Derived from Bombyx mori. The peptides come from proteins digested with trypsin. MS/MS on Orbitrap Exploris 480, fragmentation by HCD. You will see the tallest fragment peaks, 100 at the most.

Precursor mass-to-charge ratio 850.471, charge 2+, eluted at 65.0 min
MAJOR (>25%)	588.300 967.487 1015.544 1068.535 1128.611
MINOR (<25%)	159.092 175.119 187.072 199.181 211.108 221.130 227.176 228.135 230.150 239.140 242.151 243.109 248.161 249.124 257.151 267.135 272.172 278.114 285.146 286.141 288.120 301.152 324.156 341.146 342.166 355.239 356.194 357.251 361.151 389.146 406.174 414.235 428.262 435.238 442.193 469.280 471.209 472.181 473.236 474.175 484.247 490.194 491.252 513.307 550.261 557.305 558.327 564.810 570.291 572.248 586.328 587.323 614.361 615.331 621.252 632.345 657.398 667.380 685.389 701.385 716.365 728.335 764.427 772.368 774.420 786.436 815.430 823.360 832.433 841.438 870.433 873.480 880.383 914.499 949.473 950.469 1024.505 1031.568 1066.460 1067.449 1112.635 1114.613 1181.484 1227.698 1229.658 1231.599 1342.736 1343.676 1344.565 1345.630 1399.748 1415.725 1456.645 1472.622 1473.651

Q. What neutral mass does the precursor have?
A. Subtract 1.00728 from the m/z and multiply the result by 2: 1698.927 Da.

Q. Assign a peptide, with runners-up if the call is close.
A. ATKGDLVTVNLPGGETK
Confidence: probable
Next best: none in contention

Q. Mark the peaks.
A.
- y6+, 588.300
- y10+, 1015.544
- y11+, 1114.613
- y8+, 815.430
- y14+, 1399.748
- y15++, 764.427
- b7+, 685.389
- y9+, 914.499
- b5+, 473.236
- y7+, 701.385
- y2+, 248.161
- y2-H2O+, 230.150
- y12+, 1227.698
- b6+, 586.328
- int(GET), 288.120
- y6-H2O+, 570.291
- int(PGGE), 341.146
- b11+, 1112.635
- b7-H2O+, 667.380
- int(KGDL), 414.235
- y13+, 1342.736
- b8+, 786.436
- a6+, 558.327
- y5+, 491.252
- a7+, 657.398
- int(KGD), 301.152
- int(GDL), 286.141
- int(PGGET), 442.193

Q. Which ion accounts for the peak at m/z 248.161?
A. The ion at m/z 248.161 is y2+, corresponding to the last 2 residues (TK), charge 1+.